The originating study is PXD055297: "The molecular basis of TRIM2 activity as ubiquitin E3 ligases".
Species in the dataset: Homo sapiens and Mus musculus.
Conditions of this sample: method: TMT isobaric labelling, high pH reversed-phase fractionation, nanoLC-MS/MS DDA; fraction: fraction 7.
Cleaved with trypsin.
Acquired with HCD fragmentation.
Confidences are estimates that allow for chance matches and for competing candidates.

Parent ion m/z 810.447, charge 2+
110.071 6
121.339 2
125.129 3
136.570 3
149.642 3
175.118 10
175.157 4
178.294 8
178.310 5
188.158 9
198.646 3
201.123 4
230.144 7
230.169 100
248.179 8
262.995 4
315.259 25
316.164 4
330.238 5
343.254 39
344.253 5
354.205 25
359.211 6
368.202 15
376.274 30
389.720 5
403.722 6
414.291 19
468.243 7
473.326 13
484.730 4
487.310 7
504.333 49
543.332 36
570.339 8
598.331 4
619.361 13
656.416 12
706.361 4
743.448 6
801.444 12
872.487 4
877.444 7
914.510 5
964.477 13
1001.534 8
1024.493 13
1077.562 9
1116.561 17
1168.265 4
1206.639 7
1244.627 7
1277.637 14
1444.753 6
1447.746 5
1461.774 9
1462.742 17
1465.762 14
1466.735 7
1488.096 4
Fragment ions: {"376.274": "y1", "504.333": "y2", "619.361": "y3", "877.444": "y5", "964.477": "y6", "1077.562": "y7", "1277.637": "y9", "343.254": "b1", "414.291": "b2", "543.332": "b3", "656.416": "b4", "743.448": "b5", "872.487": "b6", "1001.534": "b7", "1116.561": "b8", "1244.627": "b9", "487.310": "y2-NH3", "315.259": "a1", "801.444": "p-H2O++", "201.123": "int. LS", "230.169": "whole tag"}
Best match: [TMT6plex]-IAELSEEDQK[TMT6plex]
Reliability: confident
Alternatives: -
PTMs: a TMT 6/10/11-plex tag on the N-terminus and a TMT 6/10/11-plex tag on K10
Chemical formula: C64[13C]8H120N14[15N]2O25
Theoretical neutral mass: 1618.8820 Da
Share of listed intensity explained: 61%
Protein's organism: Mus musculus
Observed mass: 1618.879 Da
Order taken from the database: none